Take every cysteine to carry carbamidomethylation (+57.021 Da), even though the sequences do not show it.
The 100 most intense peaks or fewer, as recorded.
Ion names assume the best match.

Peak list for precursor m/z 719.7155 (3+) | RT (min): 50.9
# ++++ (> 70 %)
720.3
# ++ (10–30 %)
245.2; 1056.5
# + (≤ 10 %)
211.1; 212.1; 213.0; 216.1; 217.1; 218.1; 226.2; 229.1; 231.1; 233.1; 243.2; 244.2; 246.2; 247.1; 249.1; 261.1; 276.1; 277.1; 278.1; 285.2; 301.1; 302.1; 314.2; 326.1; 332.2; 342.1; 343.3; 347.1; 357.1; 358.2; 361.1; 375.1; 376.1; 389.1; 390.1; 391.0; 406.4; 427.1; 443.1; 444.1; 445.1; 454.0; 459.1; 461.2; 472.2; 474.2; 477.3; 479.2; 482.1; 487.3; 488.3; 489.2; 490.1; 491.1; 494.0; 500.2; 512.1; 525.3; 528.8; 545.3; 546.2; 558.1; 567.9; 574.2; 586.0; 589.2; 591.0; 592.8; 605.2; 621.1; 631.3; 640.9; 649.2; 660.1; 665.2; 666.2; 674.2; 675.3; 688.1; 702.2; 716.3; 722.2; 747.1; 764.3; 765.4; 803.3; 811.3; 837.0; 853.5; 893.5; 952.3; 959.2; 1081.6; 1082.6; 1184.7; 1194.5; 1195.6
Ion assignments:
a2: 249.1
b2: 277.1
y9(2+): 491.1
y5: 545.3
y12(2+): 640.9
y6: 674.2
y14(2+): 747.1
y15(2+): 803.3
y7: 811.3
Interpretation: FEFKLPDIGEGIHEGEIVK
Assignment confidence: 0.95
Modified residues: none; Chemical formula: C100H153N23O30; Precursor error: +4.3 ppm; Intensity explained: 7%; Bonds covered: 8 of 18; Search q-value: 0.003; Precursor neutral mass: 2156.125 Da; Peptide ends: one end was not made by the enzyme; Order not shown by the fragments: F1-E2, F3-K4, P6-D7, I8-E10, G11-I12, G15-K19

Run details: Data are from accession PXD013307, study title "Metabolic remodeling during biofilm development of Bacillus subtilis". Sample origin: Bacillus subtilis subsp. subtilis NCIB 3610 = ATCC 6051 = DSM 10. Sample details: strain: NCIB 3610; material: pellicle biofilm cells; time: 28 h. The digestion used trypsin. The fragmentation method was HCD. Fragment m/z values are accurate only to about 0.5.